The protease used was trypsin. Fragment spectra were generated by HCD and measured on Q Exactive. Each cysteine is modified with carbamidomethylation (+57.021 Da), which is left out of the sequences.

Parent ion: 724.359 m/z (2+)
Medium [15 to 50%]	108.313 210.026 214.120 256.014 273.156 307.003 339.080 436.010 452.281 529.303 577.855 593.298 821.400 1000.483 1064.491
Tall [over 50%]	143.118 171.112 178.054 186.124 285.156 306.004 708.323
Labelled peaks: 593.298 = y5 | 708.323 = y6 +N[Deamidated] | 821.400 = y7 +L | 1064.491 = y9 +DQ | 171.112 = b2 +GL | 285.156 = b3 +N | 143.118 = a2 | 186.124 = internal NV-CO | 214.120 = internal NV
What it could be:
1) GLNVDQLN[Deamidated]M[Oxidation]LGEK: firm, 98%
PTMs: deamidation on N8 and oxidation on M9
Monoisotopic mass: 1446.7024 Da
Bonds covered: 6 of 12
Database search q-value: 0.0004
Residues whose order the peaks leave open: G1-L2, D5-Q6, M9-K13